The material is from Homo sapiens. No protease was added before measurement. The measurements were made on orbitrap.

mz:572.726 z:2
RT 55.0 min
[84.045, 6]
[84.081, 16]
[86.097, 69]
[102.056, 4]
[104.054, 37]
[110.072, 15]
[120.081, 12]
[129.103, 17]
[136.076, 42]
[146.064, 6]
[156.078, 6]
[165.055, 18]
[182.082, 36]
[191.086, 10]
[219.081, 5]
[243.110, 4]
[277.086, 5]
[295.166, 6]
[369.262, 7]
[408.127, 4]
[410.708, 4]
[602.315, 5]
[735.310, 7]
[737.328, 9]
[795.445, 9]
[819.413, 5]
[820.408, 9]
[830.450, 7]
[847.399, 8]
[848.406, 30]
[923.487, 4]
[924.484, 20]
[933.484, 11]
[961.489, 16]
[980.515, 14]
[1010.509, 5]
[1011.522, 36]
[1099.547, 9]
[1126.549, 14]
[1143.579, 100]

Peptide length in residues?
Number of residues: 9.

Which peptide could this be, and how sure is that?
M[+15.9949]EMPSFYSH (confidence 0.90); else MEM[+15.9949]PSFYSH (confidence 0.05)

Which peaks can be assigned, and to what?
84.045 [immonium E-H2O] | 102.056 [immonium E] | 104.054 [immonium M] | 110.072 [immonium H] | 120.081 [immonium F] | 136.076 [immonium Y] | 156.078 [y1+] | 243.110 [y2+] | 277.086 [b2+] | 408.127 [b3+] | 737.328 [y6+]

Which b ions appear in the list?
b2 and b3.

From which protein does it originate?
Double-stranded RNA-specific adenosine deaminase (ADAR, P55265), residues 477 to 485.

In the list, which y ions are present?
y1, y2 and y6.

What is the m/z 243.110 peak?
Assignment for m/z 243.110: y2+, i.e. the last 2 residues (SH), charge 1+.